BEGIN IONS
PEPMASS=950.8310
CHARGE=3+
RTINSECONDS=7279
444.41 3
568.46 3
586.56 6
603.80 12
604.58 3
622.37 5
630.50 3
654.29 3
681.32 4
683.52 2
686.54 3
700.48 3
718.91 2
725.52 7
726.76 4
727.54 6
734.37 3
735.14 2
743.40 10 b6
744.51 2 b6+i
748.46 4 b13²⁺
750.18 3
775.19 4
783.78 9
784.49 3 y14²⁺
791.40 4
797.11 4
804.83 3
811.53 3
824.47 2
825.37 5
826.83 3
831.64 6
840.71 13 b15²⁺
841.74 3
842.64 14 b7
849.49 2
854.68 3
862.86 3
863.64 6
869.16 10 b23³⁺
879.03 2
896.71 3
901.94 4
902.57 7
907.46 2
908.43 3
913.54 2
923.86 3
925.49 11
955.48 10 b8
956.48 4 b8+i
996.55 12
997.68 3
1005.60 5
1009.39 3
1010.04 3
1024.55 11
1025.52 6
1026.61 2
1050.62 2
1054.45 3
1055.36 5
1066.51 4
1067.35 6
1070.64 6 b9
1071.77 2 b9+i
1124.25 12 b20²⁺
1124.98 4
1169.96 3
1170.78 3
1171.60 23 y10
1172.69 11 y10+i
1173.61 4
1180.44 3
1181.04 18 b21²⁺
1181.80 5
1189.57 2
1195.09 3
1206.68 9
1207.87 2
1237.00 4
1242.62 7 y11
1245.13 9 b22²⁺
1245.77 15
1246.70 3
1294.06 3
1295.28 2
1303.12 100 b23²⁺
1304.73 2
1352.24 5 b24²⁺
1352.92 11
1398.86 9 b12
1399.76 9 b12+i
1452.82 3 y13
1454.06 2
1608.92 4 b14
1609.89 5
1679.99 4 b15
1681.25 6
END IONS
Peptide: TDWKVIVIDVNDPLAPKLNDIEDVE
Est. probability: 0.99
Mods: none
Formula: C128H204N30O43
Calculated mass: 2849.4699 Da
Matched intensity: 47%
Source protein: Inorganic pyrophosphatase (ppa1, P19117)
Protein's organism: Schizosaccharomyces pombe
Neutral mass: 2849.471 Da
Stretches of unproven order: T1-I6, V10-N11, P16-D20

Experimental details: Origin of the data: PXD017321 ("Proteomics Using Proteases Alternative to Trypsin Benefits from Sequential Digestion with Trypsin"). Sample organism: Schizosaccharomyces pombe OY26. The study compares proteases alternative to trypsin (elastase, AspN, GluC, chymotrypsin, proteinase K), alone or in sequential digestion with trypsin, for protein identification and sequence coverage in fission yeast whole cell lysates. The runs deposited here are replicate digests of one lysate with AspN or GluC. Recorded for this sample: strain: oy26; material: whole cell lysate; extract: in-gel digest with GluC. The protease here was Glu-C. Which instrument and fragmentation? LTQ Orbitrap Elite and CID. The fragment scans are low resolution (about ±0.5 m/z).